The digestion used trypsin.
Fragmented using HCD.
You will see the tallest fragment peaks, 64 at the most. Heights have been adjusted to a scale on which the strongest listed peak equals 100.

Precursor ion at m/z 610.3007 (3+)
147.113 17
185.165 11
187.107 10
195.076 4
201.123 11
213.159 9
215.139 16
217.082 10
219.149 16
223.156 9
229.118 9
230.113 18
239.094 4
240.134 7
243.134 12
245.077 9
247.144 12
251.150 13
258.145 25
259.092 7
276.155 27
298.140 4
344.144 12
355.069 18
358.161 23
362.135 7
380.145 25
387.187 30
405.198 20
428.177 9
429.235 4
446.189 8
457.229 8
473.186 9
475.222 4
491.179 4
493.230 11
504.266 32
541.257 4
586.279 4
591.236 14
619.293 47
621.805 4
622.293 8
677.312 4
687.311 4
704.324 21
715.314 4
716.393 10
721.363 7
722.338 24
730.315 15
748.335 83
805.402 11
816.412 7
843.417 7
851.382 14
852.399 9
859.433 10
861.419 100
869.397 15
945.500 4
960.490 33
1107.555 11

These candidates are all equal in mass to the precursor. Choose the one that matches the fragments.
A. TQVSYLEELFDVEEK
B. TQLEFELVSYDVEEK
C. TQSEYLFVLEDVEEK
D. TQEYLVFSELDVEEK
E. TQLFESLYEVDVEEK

Choice C, TQSEYLFVLEDVEEK.

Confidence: confident, 99%
Peak assignments: {"147.113": "y1", "185.165": "VL-CO internal", "201.123": "VE-CO internal", "213.159": "VL internal", "215.139": "LE-CO internal", "217.082": "SE internal", "219.149": "FV-CO internal", "229.118": "VE internal", "230.113": "b2", "243.134": "LE internal", "245.077": "ED internal", "247.144": "FV internal", "258.145": "y2-H2O", "259.092": "EE internal", "276.155": "y2", "344.144": "EDV internal", "358.161": "LED internal", "362.135": "SEY-H2O internal", "380.145": "SEY internal", "387.187": "y3-H2O", "405.198": "y3", "428.177": "b4-H2O", "446.189": "b4", "457.229": "VLED internal", "473.186": "EDVE internal", "493.230": "SEYL internal", "504.266": "y4", "591.236": "b5-H2O", "619.293": "y5", "704.324": "b6-H2O", "722.338": "b6", "748.335": "y6", "861.419": "y7", "869.397": "b7", "960.490": "y8", "1107.555": "y9"}